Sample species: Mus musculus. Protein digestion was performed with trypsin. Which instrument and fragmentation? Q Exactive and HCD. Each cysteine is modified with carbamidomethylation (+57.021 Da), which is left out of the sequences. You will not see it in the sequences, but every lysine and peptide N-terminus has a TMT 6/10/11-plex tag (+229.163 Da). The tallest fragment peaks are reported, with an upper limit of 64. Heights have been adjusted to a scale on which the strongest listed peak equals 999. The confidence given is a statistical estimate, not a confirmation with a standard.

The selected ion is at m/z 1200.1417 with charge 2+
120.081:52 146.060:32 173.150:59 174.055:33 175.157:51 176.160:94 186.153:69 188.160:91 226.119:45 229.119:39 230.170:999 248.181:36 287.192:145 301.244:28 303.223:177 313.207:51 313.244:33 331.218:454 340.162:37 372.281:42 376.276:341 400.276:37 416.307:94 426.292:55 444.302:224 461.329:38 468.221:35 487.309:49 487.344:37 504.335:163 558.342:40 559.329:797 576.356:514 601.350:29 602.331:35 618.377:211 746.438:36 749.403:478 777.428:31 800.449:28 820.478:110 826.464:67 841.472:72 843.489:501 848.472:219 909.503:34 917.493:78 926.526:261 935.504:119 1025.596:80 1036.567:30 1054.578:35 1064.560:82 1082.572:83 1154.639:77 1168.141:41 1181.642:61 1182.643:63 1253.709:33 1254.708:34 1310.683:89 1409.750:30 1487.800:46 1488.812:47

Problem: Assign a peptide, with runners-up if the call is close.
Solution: TIDW[Trp->Kynurenin]VSFVEVM[Oxidation]PQNQK
Confidence in the match: fairly high

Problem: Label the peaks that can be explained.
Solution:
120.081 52 immonium F
146.060 32 ?
173.150 59 ?
174.055 33 ?
175.157 51 ?
176.160 94 ?
186.153 69 ?
188.160 91 ?
226.119 45 PQ internal
229.119 39 ID internal
230.170 999 intact tag
248.181 36 ?
287.192 145 ?
301.244 28 ?
303.223 177 a1
313.207 51 ?
313.244 33 ?
331.218 454 b1
340.162 37 PQN internal
372.281 42 ?
376.276 341 y1
400.276 37 ?
416.307 94 a2
426.292 55 b2-H2O
444.302 224 b2
461.329 38 ?
468.221 35 PQNQ internal
487.309 49 y2-NH3
487.344 37 ?
504.335 163 y2
558.342 40 ?
559.329 797 b3
576.356 514 ?
601.350 29 y3-NH3
602.331 35 ?
618.377 211 y3
746.438 36 y4
749.403 478 b4
777.428 31 ?
800.449 28 ?
820.478 110 a5
826.464 67 y5-NH3
841.472 72 ?
843.489 501 y5
848.472 219 b5
909.503 34 ?
917.493 78 b6-H2O
926.526 261 y6-CH4SO
935.504 119 b6
1025.596 80 y7-CH4SO
1036.567 30 ?
1054.578 35 a7
1064.560 82 b7-H2O
1082.572 83 b7
1154.639 77 y8-CH4SO
1168.141 41 p-CH4SO 2+
1181.642 61 b8
1182.643 63 b8 iso1
1253.709 33 y9-CH4SO
1254.708 34 y9-CH4SO iso1
1310.683 89 b9
1409.750 30 b10
1487.800 46 y11-CH4SO
1488.812 47 y11-CH4SO iso1